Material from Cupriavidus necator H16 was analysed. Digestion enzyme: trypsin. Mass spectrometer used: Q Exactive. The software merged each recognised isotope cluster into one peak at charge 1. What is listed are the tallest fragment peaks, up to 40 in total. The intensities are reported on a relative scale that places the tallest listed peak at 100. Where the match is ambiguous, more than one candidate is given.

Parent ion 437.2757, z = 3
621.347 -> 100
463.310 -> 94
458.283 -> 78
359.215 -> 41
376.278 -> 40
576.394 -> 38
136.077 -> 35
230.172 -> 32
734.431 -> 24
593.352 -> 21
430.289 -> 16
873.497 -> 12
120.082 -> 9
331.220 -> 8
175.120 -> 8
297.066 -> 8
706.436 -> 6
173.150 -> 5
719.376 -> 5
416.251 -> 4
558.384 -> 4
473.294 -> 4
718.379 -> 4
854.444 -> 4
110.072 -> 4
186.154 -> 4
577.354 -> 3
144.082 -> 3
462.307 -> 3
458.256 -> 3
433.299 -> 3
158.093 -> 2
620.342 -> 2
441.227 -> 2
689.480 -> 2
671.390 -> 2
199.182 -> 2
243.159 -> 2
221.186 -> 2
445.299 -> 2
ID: (+229.16)-YVELISK(+229.16) [highly likely, 95%]
PTMs: a TMT 6/10/11-plex tag on the N-terminus and a TMT 6/10/11-plex tag on K7
Formula: C56[13C]8H106N10[15N]2O16
Mass error: -0.5 ppm
Explained intensity: 62%
Bonds covered: 4 of 6
Taxon: Cupriavidus necator
Precursor neutral mass: 1308.805 Da
Order not shown by the fragments: Y1-E3
Annotation: 136.08 = imm. Y, 230.17 = cleaved tag, 376.28 = y(1), 445.30 = y(2)-H2O, 463.31 = y(2), 558.38 = y(3)-H2O, 576.39 = y(3), 593.35 = a(3), 621.35 = b(3), 689.48 = y(4), 706.44 = a(4), 734.43 = b(4)